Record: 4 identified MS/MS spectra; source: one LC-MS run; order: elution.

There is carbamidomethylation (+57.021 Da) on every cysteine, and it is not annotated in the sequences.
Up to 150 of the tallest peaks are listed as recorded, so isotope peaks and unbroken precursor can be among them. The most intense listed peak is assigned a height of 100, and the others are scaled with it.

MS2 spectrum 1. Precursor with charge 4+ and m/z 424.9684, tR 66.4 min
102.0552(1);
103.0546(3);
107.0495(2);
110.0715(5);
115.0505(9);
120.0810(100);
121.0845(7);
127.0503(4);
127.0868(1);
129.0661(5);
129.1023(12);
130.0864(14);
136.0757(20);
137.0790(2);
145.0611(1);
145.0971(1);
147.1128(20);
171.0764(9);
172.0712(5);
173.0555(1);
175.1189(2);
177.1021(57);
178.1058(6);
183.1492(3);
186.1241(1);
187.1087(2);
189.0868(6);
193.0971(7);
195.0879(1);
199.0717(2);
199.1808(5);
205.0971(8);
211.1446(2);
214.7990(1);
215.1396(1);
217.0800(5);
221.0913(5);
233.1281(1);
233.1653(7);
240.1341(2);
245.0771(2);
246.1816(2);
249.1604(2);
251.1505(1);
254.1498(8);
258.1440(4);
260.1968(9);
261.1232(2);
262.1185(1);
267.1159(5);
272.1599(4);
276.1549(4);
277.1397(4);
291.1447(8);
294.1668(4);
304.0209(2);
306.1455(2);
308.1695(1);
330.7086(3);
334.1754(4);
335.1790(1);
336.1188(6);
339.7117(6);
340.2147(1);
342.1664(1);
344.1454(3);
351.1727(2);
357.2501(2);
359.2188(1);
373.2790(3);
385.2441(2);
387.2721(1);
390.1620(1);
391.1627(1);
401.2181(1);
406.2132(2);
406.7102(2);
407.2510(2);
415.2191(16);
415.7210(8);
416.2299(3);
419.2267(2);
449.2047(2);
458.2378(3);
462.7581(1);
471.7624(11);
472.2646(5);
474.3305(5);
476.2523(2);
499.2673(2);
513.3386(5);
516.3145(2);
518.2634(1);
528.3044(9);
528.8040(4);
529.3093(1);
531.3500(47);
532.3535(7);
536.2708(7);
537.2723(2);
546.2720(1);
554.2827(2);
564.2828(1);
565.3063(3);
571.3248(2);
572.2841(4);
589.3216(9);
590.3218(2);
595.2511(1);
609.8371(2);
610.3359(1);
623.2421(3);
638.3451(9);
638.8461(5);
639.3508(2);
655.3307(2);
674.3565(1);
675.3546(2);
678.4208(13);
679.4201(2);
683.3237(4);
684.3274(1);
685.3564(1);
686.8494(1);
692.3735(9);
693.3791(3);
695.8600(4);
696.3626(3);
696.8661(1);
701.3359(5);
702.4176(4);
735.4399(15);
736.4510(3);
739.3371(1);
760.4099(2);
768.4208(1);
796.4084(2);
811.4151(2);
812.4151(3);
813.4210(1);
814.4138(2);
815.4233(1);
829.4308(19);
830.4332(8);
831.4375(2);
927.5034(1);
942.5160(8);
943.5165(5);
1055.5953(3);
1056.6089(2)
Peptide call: GFTDGYLIHRPYEK picked at isotope +1 (99%)
Backbone bonds with an ion: 11 of 13
Annotation:
- 102.0552: imm. E
- 110.0715: imm. H
- 120.0810: imm. F
- 121.0845: imm. F M+1
- 129.1023: y_1-18
- 130.0864: y_1-17
- 136.0757: imm. Y
- 137.0790: imm. Y M+1
- 145.0611: internal DG-28
- 147.1128: y_1
- 173.0555: internal DG
- 177.1021: a_2
- 178.1058: a_2 M+1
- 189.0868: internal TD-28
- 193.0971: internal GY-28
- 199.0717: internal TD-18
- 205.0971: b_2
- 217.0800: internal TD
- 221.0913: internal GY
- 233.1281: internal PY-28
- 251.1505: internal IH
- 258.1440: y_2-18
- 261.1232: internal PY
- 276.1549: y_2
- 294.1668: internal HR
- 306.1455: b_3
- 334.1754: internal GYL
- 335.1790: internal GYL M+1
- 336.1188: internal DGY
- 406.2132: y_6-18^2+
- 407.2510: internal IHR
- 415.2191: y_6^2+
- 415.7210: y_6^2+ M+1
- 449.2047: internal DGYL
- 462.7581: y_7-18^2+
- 471.7624: y_7^2+
- 472.2646: y_7^2+ M+1
- 518.2634: y_4-18
- 528.3044: y_8^2+
- 528.8040: y_8^2+ M+1
- 529.3093: y_8^2+ M+2
- 536.2708: y_4
- 537.2723: y_4 M+1
- 554.2827: internal HRPY
- 572.2841: b_10-17^2+
- 609.8371: y_9^2+
- 610.3359: y_9^2+ M+1
- 623.2421: b_6-18
- 638.3451: y_10^2+
- 638.8461: y_10^2+ M+1
- 639.3508: y_10^2+ M+2
- 674.3565: y_5-18
- 675.3546: y_5-18 M+1
- 686.8494: y_11-18^2+
- 692.3735: y_5
- 693.3791: y_5 M+1
- 695.8600: y_11^2+
- 696.3626: y_11^2+ M+1
- 696.8661: y_11^2+ M+2
- 811.4151: y_6-18
- 812.4151: y_6-18 M+1
- 813.4210: y_6-18 M+2
- 829.4308: y_6
- 830.4332: y_6 M+1
- 831.4375: y_6 M+2
- 942.5160: y_7
- 943.5165: y_7 M+1
- 1055.5953: y_8

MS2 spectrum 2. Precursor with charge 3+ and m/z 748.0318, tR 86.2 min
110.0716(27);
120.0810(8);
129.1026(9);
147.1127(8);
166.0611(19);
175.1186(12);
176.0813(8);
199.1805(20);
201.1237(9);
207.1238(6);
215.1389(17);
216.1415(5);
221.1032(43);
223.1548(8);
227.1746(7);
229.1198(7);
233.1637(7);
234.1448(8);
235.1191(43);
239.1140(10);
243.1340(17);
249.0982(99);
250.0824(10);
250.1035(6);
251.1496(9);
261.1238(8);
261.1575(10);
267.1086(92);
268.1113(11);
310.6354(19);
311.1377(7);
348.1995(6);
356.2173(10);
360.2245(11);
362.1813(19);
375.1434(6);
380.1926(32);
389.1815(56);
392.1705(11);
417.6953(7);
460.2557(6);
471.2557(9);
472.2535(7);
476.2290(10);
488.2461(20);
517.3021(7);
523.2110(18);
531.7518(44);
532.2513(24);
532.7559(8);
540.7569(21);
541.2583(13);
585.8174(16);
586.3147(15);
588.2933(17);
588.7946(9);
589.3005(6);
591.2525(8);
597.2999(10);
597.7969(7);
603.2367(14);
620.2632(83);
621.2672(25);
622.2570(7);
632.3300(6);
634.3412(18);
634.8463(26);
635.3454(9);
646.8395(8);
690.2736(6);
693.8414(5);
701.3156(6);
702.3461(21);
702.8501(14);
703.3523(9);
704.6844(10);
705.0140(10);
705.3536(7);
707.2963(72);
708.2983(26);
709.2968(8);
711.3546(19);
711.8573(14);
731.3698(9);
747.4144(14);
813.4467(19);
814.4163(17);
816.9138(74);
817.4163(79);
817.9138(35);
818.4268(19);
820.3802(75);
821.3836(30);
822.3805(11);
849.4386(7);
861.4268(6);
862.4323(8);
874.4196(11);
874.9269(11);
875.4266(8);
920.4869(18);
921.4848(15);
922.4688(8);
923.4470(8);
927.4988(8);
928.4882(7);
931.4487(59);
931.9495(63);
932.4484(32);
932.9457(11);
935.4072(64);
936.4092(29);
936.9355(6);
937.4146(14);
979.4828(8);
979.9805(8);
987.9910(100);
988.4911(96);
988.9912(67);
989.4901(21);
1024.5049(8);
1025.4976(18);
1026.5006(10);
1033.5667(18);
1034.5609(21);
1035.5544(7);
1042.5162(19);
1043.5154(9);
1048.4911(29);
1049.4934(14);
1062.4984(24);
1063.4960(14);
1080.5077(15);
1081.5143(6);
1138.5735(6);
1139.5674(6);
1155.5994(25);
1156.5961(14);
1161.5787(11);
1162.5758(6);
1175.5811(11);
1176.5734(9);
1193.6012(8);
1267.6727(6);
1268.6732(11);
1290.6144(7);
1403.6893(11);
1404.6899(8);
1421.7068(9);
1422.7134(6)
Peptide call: EHLNDSRVEIIDISPMGCR picked at isotope +1 (99%)
Backbone bonds with an ion: 15 of 18
Annotation:
- 110.0716: imm. H
- 175.1186: y_1
- 199.1805: internal II-28
- 201.1237: internal IS
- 215.1389: internal EI-28
- 216.1415: internal EI-28 M+1
- 223.1548: internal HL-28
- 227.1746: internal II
- 229.1198: internal VE
- 239.1140: a_2
- 243.1340: internal EI
- 249.0982: b_2-18
- 250.1035: b_2-18 M+1
- 251.1496: internal HL
- 267.1086: b_2
- 268.1113: b_2 M+1
- 310.6354: y_5^2+
- 311.1377: y_5^2+ M+1
- 356.2173: internal EII
- 362.1813: b_3-18
- 375.1434: y_3-17
- 380.1926: b_3
- 392.1705: y_3
- 417.6953: b_7-18^2+
- 472.2535: internal SRVE
- 523.2110: y_4
- 531.7518: b_9-18^2+
- 532.2513: b_9-18^2+ M+1
- 532.7559: b_9-18^2+ M+2
- 540.7569: b_9^2+
- 541.2583: b_9^2+ M+1
- 588.2933: b_10-18^2+
- 588.7946: b_10-18^2+ M+1
- 589.3005: b_10-18^2+ M+2
- 591.2525: b_5-18
- 597.2999: b_10^2+
- 597.7969: b_10^2+ M+1
- 603.2367: y_5-17
- 620.2632: y_5
- 621.2672: y_5 M+1
- 690.2736: y_6-17
- 702.3461: b_12-18^2+
- 702.8501: b_12-18^2+ M+1
- 703.3523: b_12-18^2+ M+2
- 704.6844: y_18^3+
- 705.0140: y_18^3+ M+1
- 705.3536: y_18^3+ M+2
- 707.2963: y_6
- 708.2983: y_6 M+1
- 709.2968: y_6 M+2
- 711.3546: b_12^2+
- 711.8573: b_12^2+ M+1
- 816.9138: y_14^2+
- 817.4163: y_14^2+ M+1
- 817.9138: y_14^2+ M+2
- 820.3802: y_7
- 821.3836: y_7 M+1
- 822.3805: y_7 M+2
- 874.4196: y_15^2+
- 874.9269: y_15^2+ M+1
- 875.4266: y_15^2+ M+2
- 931.4487: y_16^2+
- 931.9495: y_16^2+ M+1
- 932.4484: y_16^2+ M+2
- 932.9457: y_16^2+ M+3
- 935.4072: y_8
- 936.4092: y_8 M+1
- 937.4146: y_8 M+2
- 979.4828: y_17-17^2+
- 979.9805: y_17-17^2+ M+1
- 987.9910: y_17^2+
- 988.4911: y_17^2+ M+1
- 988.9912: y_17^2+ M+2
- 989.4901: y_17^2+ M+3
- 1048.4911: y_9
- 1049.4934: y_9 M+1
- 1062.4984: b_9-18
- 1063.4960: b_9-18 M+1
- 1080.5077: b_9
- 1081.5143: b_9 M+1
- 1161.5787: y_10
- 1162.5758: y_10 M+1
- 1175.5811: b_10-18
- 1193.6012: b_10
- 1290.6144: y_11
- 1403.6893: b_12-18
- 1404.6899: b_12-18 M+1
- 1421.7068: b_12
- 1422.7134: b_12 M+1

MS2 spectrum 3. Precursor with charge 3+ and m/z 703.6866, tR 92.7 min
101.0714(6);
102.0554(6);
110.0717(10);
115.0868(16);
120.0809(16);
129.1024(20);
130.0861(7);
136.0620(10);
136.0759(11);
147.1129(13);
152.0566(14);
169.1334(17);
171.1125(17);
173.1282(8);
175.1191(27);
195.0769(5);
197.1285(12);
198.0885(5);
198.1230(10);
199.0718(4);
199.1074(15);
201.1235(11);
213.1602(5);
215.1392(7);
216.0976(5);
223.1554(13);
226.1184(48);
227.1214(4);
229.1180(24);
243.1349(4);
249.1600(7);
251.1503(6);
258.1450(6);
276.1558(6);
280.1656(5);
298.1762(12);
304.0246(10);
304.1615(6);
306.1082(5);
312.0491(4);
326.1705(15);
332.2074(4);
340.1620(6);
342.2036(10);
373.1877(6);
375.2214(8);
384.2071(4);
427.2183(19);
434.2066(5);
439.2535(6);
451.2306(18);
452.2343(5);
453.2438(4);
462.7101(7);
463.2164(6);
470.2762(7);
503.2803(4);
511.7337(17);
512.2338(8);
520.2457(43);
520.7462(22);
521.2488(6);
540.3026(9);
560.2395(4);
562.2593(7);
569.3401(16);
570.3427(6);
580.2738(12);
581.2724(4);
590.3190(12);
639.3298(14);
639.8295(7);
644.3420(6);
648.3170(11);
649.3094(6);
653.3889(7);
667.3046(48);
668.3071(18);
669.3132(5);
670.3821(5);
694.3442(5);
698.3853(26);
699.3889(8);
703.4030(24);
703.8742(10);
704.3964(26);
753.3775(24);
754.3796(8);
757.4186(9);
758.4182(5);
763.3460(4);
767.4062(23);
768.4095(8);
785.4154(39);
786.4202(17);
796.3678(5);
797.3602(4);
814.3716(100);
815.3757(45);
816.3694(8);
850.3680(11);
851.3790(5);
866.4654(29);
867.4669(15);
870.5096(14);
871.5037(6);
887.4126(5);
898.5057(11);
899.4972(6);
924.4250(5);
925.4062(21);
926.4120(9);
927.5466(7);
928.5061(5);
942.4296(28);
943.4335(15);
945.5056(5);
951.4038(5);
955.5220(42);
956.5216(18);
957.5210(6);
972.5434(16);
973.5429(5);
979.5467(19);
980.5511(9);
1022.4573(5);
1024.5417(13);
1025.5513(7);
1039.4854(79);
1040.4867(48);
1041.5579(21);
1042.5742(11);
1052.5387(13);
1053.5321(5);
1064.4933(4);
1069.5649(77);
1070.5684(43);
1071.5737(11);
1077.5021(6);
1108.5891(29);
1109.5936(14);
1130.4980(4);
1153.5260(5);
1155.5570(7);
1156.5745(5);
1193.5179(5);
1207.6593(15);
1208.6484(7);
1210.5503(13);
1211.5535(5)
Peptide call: AREIVESLGNPQFSEFER picked at isotope +1 (99%)
Backbone bonds with an ion: 14 of 17
Annotation:
- 101.0714: imm. Q
- 102.0554: imm. E
- 120.0809: imm. F
- 171.1125: internal LG
- 173.1282: internal SL-28
- 175.1191: y_1
- 201.1235: internal SL
- 213.1602: internal IV
- 215.1392: internal EI-28
- 226.1184: y_3^2+
- 229.1180: internal VE
- 243.1349: internal EI
- 258.1450: internal SLG
- 304.1615: y_2
- 340.1620: b_3-17
- 342.2036: internal EIV
- 373.1877: internal PQF
- 384.2071: b_7-18^2+
- 434.2066: y_3-17
- 451.2306: y_3
- 452.2343: y_3 M+1
- 453.2438: b_4-17
- 462.7101: y_7-18^2+
- 463.2164: y_7-18^2+ M+1
- 470.2762: b_4
- 511.7337: y_8-17^2+
- 512.2338: y_8-17^2+ M+1
- 520.2457: y_8^2+
- 520.7462: y_8^2+ M+1
- 521.2488: y_8^2+ M+2
- 562.2593: y_4-18
- 569.3401: b_5
- 570.3427: b_5 M+1
- 580.2738: y_4
- 581.2724: y_4 M+1
- 639.3298: b_12-17^2+
- 639.8295: b_12-17^2+ M+1
- 667.3046: y_5
- 668.3071: y_5 M+1
- 669.3132: y_5 M+2
- 698.3853: b_6
- 699.3889: b_6 M+1
- 757.4186: a_7
- 758.4182: a_7 M+1
- 767.4062: b_7-18
- 768.4095: b_7-18 M+1
- 785.4154: b_7
- 786.4202: b_7 M+1
- 796.3678: y_6-18
- 814.3716: y_6
- 815.3757: y_6 M+1
- 870.5096: a_8
- 898.5057: b_8
- 924.4250: y_7-18
- 925.4062: y_7-17
- 926.4120: y_7-17 M+1
- 942.4296: y_7
- 943.4335: y_7 M+1
- 955.5220: b_9
- 956.5216: b_9 M+1
- 957.5210: b_9 M+2
- 1022.4573: y_8-17
- 1039.4854: y_8
- 1040.4867: y_8 M+1
- 1052.5387: b_10-17
- 1069.5649: b_10
- 1070.5684: b_10 M+1
- 1071.5737: b_10 M+2
- 1153.5260: y_9
- 1193.5179: y_10-17
- 1210.5503: y_10
- 1211.5535: y_10 M+1

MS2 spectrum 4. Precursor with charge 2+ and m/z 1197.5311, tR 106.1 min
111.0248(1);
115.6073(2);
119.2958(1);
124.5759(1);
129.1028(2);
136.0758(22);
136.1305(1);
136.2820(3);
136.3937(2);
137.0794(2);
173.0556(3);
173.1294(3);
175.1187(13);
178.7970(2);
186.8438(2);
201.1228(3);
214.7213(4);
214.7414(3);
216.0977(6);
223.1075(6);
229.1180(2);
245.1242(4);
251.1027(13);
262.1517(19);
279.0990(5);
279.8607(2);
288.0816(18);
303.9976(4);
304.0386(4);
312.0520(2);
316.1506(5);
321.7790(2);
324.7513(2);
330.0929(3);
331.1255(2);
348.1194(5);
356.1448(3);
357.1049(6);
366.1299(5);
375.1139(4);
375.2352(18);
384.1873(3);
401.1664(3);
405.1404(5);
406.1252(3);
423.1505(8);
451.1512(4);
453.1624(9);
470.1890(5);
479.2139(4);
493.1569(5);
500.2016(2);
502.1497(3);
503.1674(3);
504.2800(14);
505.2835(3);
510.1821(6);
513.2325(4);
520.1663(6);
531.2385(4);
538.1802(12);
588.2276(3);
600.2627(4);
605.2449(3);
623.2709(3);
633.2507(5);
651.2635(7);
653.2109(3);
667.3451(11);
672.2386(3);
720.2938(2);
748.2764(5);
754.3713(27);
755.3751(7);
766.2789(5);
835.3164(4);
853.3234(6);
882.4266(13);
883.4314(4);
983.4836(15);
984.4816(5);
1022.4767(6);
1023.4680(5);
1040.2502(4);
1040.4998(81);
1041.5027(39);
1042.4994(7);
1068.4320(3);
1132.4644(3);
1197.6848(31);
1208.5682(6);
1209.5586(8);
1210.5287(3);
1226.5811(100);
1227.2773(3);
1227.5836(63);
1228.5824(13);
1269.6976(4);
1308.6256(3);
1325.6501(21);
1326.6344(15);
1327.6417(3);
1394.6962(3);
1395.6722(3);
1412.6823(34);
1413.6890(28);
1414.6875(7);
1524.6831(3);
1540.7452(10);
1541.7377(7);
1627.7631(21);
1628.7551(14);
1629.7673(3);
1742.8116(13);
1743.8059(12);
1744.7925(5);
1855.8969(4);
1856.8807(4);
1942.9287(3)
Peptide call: GDDYSLDSQSVWGTQSYEISR picked at isotope +1 (99%)
Backbone bonds with an ion: 19 of 20
Annotation:
- 136.0758: imm. Y
- 173.0556: b_2
- 173.1294: internal SL-28
- 175.1187: y_1
- 201.1228: internal SL
- 216.0977: internal SQ
- 223.1075: internal YS-28
- 229.1180: internal LD
- 245.1242: y_2-17
- 251.1027: internal YS
- 262.1517: y_2
- 279.0990: internal DY
- 288.0816: b_3
- 316.1506: internal SLD
- 331.1255: internal DSQ
- 348.1194: internal DYS-18
- 366.1299: internal DYS
- 375.2352: y_3
- 423.1505: a_4
- 451.1512: b_4
- 479.2139: internal DYSL
- 504.2800: y_4
- 505.2835: y_4 M+1
- 510.1821: a_5
- 520.1663: b_5-18
- 538.1802: b_5
- 623.2709: a_6
- 633.2507: b_6-18
- 651.2635: b_6
- 667.3451: y_5
- 748.2764: b_7-18
- 754.3713: y_6
- 755.3751: y_6 M+1
- 766.2789: b_7
- 835.3164: b_8-18
- 853.3234: b_8
- 882.4266: y_7
- 883.4314: y_7 M+1
- 983.4836: y_8
- 984.4816: y_8 M+1
- 1022.4767: y_9-18
- 1040.4998: y_9
- 1041.5027: y_9 M+1
- 1042.4994: y_9 M+2
- 1068.4320: b_10
- 1208.5682: y_10-18
- 1209.5586: y_10-17
- 1226.5811: y_10
- 1227.5836: y_10 M+1
- 1228.5824: y_10 M+2
- 1308.6256: y_11-17
- 1325.6501: y_11
- 1394.6962: y_12-18
- 1395.6722: y_12-17
- 1412.6823: y_12
- 1413.6890: y_12 M+1
- 1414.6875: y_12 M+2
- 1540.7452: y_13
- 1541.7377: y_13 M+1
- 1627.7631: y_14
- 1628.7551: y_14 M+1
- 1629.7673: y_14 M+2
- 1742.8116: y_15
- 1743.8059: y_15 M+1
- 1855.8969: y_16
- 1942.9287: y_17

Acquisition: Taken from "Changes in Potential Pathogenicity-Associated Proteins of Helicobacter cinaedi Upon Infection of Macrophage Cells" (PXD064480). Taxonomy: Helicobacter cinaedi CCUG 18818 = ATCC BAA-847. The sample: strain: ATCC BAA-847. Proteins were digested with trypsin. The experiment used Q Exactive HF as its mass spectrometer.